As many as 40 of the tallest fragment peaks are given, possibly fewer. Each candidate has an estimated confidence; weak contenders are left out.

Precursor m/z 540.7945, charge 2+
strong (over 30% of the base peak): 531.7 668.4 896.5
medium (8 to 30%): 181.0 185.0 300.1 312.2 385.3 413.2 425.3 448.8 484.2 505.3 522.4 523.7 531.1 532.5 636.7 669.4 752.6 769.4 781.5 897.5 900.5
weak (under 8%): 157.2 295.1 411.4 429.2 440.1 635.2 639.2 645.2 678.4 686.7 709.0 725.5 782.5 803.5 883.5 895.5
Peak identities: 181.0 is y1 +R(+6) | 312.2 is y2 +M | 425.3 is y3 +I | 668.4 is y5 +EN | 781.5 is y6 +L | 896.5 is y7 +D | 448.8 is y7++ | 505.3 is y8++ +L | 185.0 is b2 +AL | 300.1 is b3 +D | 413.2 is b4 +L | 769.4 is b7 +ENI | 900.5 is b8 +M | 295.1 is y2-NH3 | 522.4 is y4-NH3 | 639.2 is b6-NH3 | 883.5 is b8-NH3 | 157.2 is a2 | 385.3 is a4 | 531.7 is precursor-H2O++ | 669.4 is y5 isotope | 782.5 is y6 isotope | 897.5 is y7 isotope
Peptide: ALDLENIMR(+6)
Chance of being right: 99%
Alternative assignments: none
Modifications: a heavy SILAC label on R9; Theoretical neutral mass: 1079.5741 Da; Precursor error: +0.4 ppm; Share of listed intensity explained: 77%; Protein: E3 ubiquitin-protein ligase RNF138 (RNF138, Q8WVD3); Protein positions: 72-80; Organism: Homo sapiens; Measured neutral mass: 1079.574 Da; Order not fixed by the main ion series: E5-N6

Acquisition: Organism: Homo sapiens. Sample details: strain: Flp-In T-REx 293; material: cells; time: 3 h induction. Peptides were produced with trypsin as the protease. The peptides were measured on LTQ Orbitrap Elite. Fragments were measured at unit resolution, so match them within 0.5 m/z.